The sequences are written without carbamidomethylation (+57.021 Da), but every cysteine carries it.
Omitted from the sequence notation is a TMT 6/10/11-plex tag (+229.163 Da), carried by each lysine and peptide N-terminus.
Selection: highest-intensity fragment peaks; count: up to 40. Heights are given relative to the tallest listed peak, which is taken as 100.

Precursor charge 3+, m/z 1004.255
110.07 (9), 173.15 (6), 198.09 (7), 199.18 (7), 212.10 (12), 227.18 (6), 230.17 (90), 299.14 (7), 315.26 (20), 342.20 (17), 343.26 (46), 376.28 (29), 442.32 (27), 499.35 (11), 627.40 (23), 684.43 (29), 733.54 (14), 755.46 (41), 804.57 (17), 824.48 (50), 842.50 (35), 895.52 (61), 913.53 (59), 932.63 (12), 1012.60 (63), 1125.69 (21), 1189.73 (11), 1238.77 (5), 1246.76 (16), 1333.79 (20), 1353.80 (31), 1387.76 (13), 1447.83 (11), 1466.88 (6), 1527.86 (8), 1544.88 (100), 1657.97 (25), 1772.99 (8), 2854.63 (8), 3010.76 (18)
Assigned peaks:
376.28 y1 +K
733.54 y2 +K
804.57 y3 +A
932.63 y4 +Q
1189.73 y7 +GEA
1246.76 y8 +G
1333.79 y9 +S
1447.83 y10 +N
1544.88 y11 +P
1657.97 y12 +L
1772.99 y13 +D
343.26 b1 +L
442.32 b2 +V
499.35 b3 +G
627.40 b4 +Q
684.43 b5 +G
755.46 b6 +A
842.50 b7 +S
913.53 b8 +A
1012.60 b9 +V
1125.69 b10 +L
1238.77 b11 +L
1353.80 b12 +D
1466.88 b13 +L
1527.86 y11-17
824.48 b7-18
895.52 b8-18
315.26 a1
3010.76 p
199.18 int. LL-28
212.10 int. PN
227.18 int. LL
299.14 int. PNS
342.20 int. LLD
230.17 tag ion
Top hit: LVGQGASAVLLDLPNSGGEAQAKK
Confidence: confident, 99%
PTMs: only the fixed ones | Elemental formula: C124[13C]12H231N32[15N]3O40 | Theoretical neutral mass: 3009.7431 Da | Matched intensity: 96% | Backbone bonds with an ion: 21 of 23 | Source protein: 3-hydroxyacyl-CoA dehydrogenase type-2 (HSD17B10, Q99714) | Position in protein: 30-53

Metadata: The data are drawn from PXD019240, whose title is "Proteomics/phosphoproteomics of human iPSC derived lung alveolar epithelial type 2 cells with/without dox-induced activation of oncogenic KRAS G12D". The sample originates from Homo sapiens. Recorded for this sample: strain: iPSC line with NKX2-1 GFP and SFTPC tdTomato reporters; material: iPSC-derived alveolar epithelial type 2 cells; genotype: doxycycline-inducible KRAS G12D in AAVS1; extract: whole proteome; tmt mix: doxycycline vs vehicle. The digesting enzyme was trypsin. The instrument was Q Exactive HF-X. Charge deconvolution was applied to those fragments whose charge was readable.